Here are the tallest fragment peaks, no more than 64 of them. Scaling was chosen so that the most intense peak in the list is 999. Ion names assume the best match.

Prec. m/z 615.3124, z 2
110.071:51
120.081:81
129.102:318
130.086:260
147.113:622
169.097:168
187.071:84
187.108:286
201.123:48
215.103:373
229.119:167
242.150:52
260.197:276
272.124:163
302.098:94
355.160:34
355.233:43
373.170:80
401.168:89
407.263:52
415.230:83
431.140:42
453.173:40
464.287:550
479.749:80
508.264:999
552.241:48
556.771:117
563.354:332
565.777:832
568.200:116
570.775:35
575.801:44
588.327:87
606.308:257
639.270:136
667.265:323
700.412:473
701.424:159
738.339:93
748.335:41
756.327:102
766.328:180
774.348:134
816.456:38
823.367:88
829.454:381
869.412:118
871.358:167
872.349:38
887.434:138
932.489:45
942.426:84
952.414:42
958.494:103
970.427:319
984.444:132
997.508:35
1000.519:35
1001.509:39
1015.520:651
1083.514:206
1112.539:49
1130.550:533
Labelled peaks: 147.113 = y1 +K; 260.197 = y2 +L; 407.263 = y3 +F; 464.287 = y4 +G; 563.354 = y5 +V; 700.412 = y6 +H; 829.454 = y7 +E; 415.230 = y7(2+); 958.494 = y8 +E; 479.749 = y8(2+); 1015.520 = y9 +G; 508.264 = y9(2+); 1130.550 = y10 +D; 565.777 = y10(2+); 215.103 = b2 +VD; 272.124 = b3 +G; 401.168 = b4 +E; 667.265 = b6 +EH; 766.328 = b7 +V; 823.367 = b8 +G; 970.427 = b9 +F; 1083.514 = b10 +L; 129.102 = y1-H2O; 130.086 = y1-NH3; 997.508 = y9-H2O; 1112.539 = y10-H2O; 556.771 = y10-H2O(2+); 748.335 = b7-H2O; 952.414 = b9-H2O; 187.108 = a2; 373.170 = a4; 639.270 = a6; 738.339 = a7; 942.426 = a9; 606.308 = precursor-H2O(2+); 187.071 = int. GE; 302.098 = int. DGE; 431.140 = int. DGEE; 453.173 = int. GEEH; 110.071 = Imm-H; 120.081 = Imm-F
Rank 1: VDGEEHVGFLK [0.99]
Formula: C55H84N14O18
Calculated monoisotopic mass: 1228.6088 Da
Explained intensity: 83%
Source protein: Endoplasmic reticulum membrane protein complex subunit 7 (EMC7, Q9NPA0)
Location: 69-79
Species: Homo sapiens
Measured neutral mass: 1228.610 Da
Residues whose order the peaks leave open: none

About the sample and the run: Species: Homo sapiens. Fragmentation by HCD.